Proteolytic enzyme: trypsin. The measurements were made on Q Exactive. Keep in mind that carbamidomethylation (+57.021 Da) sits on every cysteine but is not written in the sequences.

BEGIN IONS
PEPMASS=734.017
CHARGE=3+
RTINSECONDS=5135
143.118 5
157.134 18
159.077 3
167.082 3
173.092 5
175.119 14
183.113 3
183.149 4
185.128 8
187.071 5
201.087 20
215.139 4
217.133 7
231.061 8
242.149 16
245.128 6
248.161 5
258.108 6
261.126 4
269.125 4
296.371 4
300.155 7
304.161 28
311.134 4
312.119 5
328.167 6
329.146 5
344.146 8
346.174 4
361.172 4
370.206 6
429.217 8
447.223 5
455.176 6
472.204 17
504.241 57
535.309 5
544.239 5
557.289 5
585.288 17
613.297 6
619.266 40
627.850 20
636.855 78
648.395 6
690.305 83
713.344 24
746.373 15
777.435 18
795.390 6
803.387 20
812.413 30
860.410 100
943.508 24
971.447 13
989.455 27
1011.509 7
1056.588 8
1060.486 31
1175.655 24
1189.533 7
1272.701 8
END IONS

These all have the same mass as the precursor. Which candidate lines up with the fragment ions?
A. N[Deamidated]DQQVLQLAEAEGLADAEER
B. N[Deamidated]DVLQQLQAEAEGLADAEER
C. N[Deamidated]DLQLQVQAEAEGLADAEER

C. Count the b and y ions that match: 12 for A, 13 for B and 17 for C.

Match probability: 95%
Peak identities: 157.134 [internal LA-CO], 159.077 [internal EG-CO], 173.092 [internal AE-CO], 175.119 [y1], 185.128 [internal LA], 187.071 [internal EG], 201.087 [internal AE], 231.061 [b2], 242.149 [internal LQ], 258.108 [internal AEG], 300.155 [internal EGL], 304.161 [y2], 311.134 [internal QAE-H2O], 329.146 [internal QAE], 344.146 [b3], 370.206 [internal QLQ], 455.176 [b4-NH3], 472.204 [b4], 504.241 [y4], 557.289 [a5], 585.288 [b5], 619.266 [y5], 690.305 [y6], 713.344 [b6], 795.390 [b7-NH3], 803.387 [y7], 812.413 [b7], 860.410 [y8], 971.447 [y9-H2O], 989.455 [y9], 1011.509 [b9], 1060.486 [y10], 1189.533 [y11]